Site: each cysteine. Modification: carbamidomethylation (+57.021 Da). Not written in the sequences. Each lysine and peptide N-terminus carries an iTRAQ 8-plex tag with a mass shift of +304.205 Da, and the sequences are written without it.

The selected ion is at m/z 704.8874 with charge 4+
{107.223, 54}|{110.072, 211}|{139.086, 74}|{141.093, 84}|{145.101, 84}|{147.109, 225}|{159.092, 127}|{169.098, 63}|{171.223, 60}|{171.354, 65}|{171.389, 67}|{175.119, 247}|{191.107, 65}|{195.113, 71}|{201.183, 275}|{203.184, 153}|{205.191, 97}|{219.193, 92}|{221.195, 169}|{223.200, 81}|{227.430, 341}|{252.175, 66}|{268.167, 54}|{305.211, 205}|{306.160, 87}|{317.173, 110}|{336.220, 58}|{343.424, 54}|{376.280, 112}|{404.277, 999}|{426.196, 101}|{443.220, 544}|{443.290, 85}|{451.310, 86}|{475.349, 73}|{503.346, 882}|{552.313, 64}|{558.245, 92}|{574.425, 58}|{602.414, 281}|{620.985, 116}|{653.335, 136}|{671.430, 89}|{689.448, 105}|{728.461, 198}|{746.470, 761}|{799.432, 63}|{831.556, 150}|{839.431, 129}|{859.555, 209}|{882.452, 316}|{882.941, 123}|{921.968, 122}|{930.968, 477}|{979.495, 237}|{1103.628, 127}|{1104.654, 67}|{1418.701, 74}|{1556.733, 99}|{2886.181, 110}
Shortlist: {"VVVSGLPPSGSWQDLKDHMR": "99%"}
Modified residues: only the fixed ones
Cleavages seen: 13 of 19
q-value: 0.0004
Observed mass: 2815.520 Da
Assigned peaks:
Imm-H 110.072
Imm-W 159.092
y1 175.119
int. PP 195.113
int. GLP 268.167
cleaved tag 305.211
y2 306.160
a1 376.280
b1 404.277
y3-NH3 426.196
y3 443.220
a2 475.349
b2 503.346
y6++ 552.313
y4 558.245
a3 574.425
b3 602.414
y13+++ 620.985
y14+++ 653.335
b4-H2O 671.430
b4 689.448
b5-H2O 728.461
b5 746.470
a6 831.556
b6 859.555
y12++ 882.452
y13-H2O++ 921.968
y13++ 930.968
y14++ 979.495
y6 1103.628

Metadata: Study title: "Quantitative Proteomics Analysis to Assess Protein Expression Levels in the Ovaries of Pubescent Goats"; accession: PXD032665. This sample is of Capra hircus origin. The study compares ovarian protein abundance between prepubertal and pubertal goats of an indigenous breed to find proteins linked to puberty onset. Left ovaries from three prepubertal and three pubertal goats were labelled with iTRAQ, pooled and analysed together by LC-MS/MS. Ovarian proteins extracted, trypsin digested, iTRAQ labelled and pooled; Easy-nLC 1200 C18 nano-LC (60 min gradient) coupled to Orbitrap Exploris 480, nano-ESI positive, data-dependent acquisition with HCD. Sample conditions: strain: Anhui white goat; material: ovary; itraq mix: prepubertal and pubertal ovaries. The proteins had been digested by trypsin.